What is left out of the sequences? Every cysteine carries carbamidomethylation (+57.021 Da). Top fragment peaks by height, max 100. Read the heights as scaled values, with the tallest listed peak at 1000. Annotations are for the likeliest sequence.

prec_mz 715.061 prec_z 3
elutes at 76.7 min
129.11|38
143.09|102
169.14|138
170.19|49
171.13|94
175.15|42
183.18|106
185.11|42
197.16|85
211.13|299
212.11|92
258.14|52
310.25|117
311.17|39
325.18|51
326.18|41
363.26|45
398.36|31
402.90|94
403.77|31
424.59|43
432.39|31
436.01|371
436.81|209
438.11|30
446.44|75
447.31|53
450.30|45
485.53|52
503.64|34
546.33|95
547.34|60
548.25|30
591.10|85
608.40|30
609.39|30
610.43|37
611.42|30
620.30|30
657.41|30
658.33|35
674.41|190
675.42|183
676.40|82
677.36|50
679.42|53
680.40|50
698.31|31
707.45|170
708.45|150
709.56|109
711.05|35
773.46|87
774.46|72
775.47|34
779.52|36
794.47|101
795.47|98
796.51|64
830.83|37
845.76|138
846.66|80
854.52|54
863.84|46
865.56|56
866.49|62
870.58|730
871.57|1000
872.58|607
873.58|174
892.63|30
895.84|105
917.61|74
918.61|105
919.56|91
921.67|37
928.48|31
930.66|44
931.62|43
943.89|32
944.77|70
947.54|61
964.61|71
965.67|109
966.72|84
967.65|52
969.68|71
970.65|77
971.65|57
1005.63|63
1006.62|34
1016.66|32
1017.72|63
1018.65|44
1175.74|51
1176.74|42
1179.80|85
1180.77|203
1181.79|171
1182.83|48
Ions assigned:
ion	m/z
a2	143.09
b2	171.13
y1	175.15
b3	258.14
y7^2	436.01
y4	546.33
b7	620.30
y5	674.41
b8	707.45
y6	773.46
b10	865.56
y7	870.58
b11	964.61
y8	969.68
y10	1179.80
Matches:
  AVSPPPASTGVPLVPVQGQWR (prob. 99%)
Chemical formula: C98H155N27O27
Monoisotopic mass: 2142.1586 Da
From protein: Uncharacterized protein (TGME49_320030, A0A125YRH1)

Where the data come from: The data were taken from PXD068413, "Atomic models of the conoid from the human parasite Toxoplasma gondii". The specimen is from Toxoplasma gondii. The proteins were cleaved with trypsin. What were the spectra measured on? Orbitrap Eclipse. MS2 resolution: low (0.5 m/z tolerance).